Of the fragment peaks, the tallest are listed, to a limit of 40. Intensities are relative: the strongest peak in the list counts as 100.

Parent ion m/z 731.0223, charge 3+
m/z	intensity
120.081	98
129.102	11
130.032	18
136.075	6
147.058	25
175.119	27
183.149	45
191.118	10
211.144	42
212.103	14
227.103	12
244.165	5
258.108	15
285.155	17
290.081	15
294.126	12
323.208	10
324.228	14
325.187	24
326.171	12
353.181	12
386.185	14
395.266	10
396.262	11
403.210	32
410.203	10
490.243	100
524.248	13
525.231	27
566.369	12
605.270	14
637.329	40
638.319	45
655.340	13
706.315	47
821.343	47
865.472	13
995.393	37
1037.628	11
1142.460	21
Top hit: EGALGNIPIIAFC(+71.04)DTDSPMR 0.90
Mods: propionamide on C13
Calculated mass: 2190.0449 Da
Bond coverage: 11 of 19
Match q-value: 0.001
Order not shown by the fragments: E1-A3, L4-I7, P8-I9, I10-A11, P18-M19
Ions assigned:
175.119 y1
403.210 y3
490.243 y4
605.270 y5
706.315 y6
821.343 y7
995.393 y8
1142.460 y9
258.108 b3
655.340 b7
865.472 b9
386.185 y3-NH3
353.181 b4-H2O
410.203 b5-H2O
524.248 b6-H2O
525.231 b6-NH3
637.329 b7-H2O
638.319 b7-NH3
183.149 int(IP-CO)
211.144 int(IP)
285.155 int(LGN)
290.081 int(C(+71.04)D)
324.228 int(IPI)
325.187 int(NIP)
395.266 int(PIIA)
120.081 imm F

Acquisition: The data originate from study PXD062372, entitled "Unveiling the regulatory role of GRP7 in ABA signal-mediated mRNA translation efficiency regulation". The sample originates from Arabidopsis thaliana. Anti-FLAG immunoprecipitation from three-day-old seedlings; elution in SDS buffer, Coomassie gel, in-gel DTT reduction, iodoacetamide alkylation, trypsin digestion, acetonitrile peptide extraction; nanoLC-MS/MS on Q Exactive. Conditions of this sample: material: seedlings, 3 days old; strain: Col-0; genotype: pACTIN2::FLAG-eL18y transgenic; extract: anti-FLAG immunoprecipitate; method: in-gel digest, nanoLC-MS/MS Q Exactive. The proteins had been digested by trypsin. The method of fragmentation was HCD.